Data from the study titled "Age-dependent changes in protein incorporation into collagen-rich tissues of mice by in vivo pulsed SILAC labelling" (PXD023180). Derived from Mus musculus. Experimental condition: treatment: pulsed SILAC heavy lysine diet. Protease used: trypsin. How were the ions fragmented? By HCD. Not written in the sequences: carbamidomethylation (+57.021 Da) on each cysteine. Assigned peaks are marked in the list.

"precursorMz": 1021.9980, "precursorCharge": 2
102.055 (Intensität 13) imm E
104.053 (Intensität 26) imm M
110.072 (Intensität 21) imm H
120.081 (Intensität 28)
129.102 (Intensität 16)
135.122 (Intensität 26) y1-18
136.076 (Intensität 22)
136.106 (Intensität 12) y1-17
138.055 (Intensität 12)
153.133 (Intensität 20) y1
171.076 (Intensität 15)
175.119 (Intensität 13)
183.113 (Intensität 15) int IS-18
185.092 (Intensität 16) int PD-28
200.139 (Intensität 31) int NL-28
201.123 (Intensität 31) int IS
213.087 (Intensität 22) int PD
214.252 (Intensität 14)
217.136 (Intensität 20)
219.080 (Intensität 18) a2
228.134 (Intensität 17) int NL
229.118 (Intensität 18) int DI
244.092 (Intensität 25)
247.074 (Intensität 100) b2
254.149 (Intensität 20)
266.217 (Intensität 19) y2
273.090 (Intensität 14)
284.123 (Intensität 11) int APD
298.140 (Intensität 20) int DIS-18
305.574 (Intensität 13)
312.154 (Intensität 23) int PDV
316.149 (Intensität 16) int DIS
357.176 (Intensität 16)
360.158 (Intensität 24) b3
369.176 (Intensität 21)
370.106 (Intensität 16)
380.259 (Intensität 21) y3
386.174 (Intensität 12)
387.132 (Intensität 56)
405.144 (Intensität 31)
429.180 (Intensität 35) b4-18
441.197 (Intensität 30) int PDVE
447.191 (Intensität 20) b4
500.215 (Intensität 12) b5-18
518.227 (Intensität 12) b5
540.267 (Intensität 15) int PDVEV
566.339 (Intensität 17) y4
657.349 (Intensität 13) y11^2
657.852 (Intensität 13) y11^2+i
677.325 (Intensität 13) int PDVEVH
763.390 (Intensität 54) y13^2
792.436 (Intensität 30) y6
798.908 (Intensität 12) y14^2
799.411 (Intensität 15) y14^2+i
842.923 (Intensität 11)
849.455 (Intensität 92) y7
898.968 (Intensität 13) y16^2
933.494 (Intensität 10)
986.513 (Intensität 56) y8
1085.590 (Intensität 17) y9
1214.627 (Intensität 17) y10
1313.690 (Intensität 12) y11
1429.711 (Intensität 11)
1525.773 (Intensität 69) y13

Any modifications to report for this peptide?
Yes, the peptide bears a heavy SILAC label on K18.

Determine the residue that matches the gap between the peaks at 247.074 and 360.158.
Measured gap 113.084 versus residue mass 113.084: a match to leucine or isoleucine (L/I).

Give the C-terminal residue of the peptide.
K, lysine.

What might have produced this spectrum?
MDISAPDVEVHGPEWNLK(+6.02)
Certainty: near certain
Other candidates: n/a

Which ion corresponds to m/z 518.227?
The ion observed at m/z 518.227 is b5. It represents the first 5 residues (MDISA), charge 1+.

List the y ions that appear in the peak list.
y1, y2, y3, y4, y6, y7, y8, y9, y10, y11, y13, y14 and y16.

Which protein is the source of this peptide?
AHNAK nucleoprotein (Ahnak, E9Q616), residues 616 to 633.